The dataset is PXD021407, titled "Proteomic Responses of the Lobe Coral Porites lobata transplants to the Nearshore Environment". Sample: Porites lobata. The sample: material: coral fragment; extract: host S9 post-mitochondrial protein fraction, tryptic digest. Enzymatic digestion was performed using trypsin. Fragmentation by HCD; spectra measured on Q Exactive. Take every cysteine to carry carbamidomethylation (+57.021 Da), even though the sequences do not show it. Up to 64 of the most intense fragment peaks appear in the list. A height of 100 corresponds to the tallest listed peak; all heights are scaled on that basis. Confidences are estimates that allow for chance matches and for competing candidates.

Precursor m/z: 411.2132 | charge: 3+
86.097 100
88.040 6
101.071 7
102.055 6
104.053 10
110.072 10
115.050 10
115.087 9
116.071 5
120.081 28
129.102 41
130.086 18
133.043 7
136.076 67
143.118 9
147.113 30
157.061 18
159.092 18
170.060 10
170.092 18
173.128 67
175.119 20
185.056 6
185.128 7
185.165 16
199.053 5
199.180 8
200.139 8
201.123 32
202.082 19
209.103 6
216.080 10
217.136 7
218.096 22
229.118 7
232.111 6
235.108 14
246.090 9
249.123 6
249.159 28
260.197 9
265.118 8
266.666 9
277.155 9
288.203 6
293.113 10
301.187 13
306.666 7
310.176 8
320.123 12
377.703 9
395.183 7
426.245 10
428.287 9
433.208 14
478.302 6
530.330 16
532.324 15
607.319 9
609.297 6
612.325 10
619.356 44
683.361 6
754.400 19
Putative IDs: {"SNYIAAWHAAK": "confident"}
Monoisotopic mass: 1230.6146 Da
Error: +2.6 ppm
Intensity explained: 42%
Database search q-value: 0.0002
Observed mass: 1230.618 Da
Residues the ladder does not order: S1-N2, Y3-I4, H8-A10
Marked peaks: 86.097 -> immonium L/I, 110.072 -> immonium H, 129.102 -> y1-H2O, 130.086 -> y1-NH3, 136.076 -> immonium Y, 147.113 -> y1, 159.092 -> immonium W, 185.056 -> b2-NH3, 200.139 -> y2-H2O, 201.123 -> y2-NH3, 202.082 -> b2, 306.666 -> y5++, 377.703 -> y7++, 395.183 -> internal AWH, 426.245 -> y4, 612.325 -> y5, 683.361 -> y6, 754.400 -> y7